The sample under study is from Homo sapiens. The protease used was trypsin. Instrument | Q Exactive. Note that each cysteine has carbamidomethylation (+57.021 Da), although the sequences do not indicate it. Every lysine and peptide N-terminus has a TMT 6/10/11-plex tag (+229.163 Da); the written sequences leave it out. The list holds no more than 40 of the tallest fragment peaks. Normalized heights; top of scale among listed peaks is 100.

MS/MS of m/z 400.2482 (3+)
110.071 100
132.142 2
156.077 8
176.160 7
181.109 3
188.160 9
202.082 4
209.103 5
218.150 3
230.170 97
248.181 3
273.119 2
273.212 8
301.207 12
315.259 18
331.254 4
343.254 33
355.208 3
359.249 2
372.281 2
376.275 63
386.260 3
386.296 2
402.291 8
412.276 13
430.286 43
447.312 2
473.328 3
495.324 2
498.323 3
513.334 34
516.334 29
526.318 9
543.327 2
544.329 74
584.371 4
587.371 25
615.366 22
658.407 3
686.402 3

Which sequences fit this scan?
{"LSNAAHK": "99%"}

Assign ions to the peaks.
{"110.071": "imm. H", "181.109": "internal AH-CO", "202.082": "internal SN", "209.103": "internal AH", "230.170": "intact tag", "273.119": "internal SNA", "315.259": "a1", "343.254": "b1", "359.249": "y1-NH3", "376.275": "y1", "402.291": "a2", "412.276": "b2-H2O", "430.286": "b2", "495.324": "y2-H2O", "513.334": "y2", "516.334": "a3", "526.318": "b3-H2O", "544.329": "b3", "584.371": "y3", "587.371": "a4", "615.366": "b4", "658.407": "a5", "686.402": "b5"}